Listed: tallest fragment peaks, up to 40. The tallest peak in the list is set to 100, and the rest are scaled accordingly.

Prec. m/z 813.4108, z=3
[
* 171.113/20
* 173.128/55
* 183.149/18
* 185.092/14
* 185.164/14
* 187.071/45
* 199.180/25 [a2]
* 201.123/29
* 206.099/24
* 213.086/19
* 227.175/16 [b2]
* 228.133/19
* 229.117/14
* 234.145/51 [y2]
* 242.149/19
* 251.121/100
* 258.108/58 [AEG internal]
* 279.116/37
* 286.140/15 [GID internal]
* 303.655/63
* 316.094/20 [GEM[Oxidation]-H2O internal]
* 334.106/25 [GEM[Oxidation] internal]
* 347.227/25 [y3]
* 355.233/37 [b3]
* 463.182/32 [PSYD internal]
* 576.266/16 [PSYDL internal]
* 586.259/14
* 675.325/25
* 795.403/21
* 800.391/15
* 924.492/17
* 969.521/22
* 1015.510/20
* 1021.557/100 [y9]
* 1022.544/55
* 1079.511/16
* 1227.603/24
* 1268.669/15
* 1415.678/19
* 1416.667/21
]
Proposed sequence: ILQMAEGIDIGEM[Oxidation]PSYDLVLSK
Estimated confidence: 65%
Other possibilities: ILQM[Oxidation]AEGIDIGEMPSYDLVLSK (25%)
The fragments leave the site open.
Protein: NF-kappa-B-repressing factor (NKRF, O15226)
Position in protein: 4-25
Species: Homo sapiens
Neutral mass: 2437.211 Da

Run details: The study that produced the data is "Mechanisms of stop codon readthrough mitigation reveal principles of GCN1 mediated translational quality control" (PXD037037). The study covers Caenorhabditis elegans and Homo sapiens. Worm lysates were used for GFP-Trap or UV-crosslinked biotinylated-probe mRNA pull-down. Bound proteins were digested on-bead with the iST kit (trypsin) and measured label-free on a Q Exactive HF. The sample was digested using trypsin. Spectra were acquired by HCD fragmentation; the instrument was Q Exactive HF.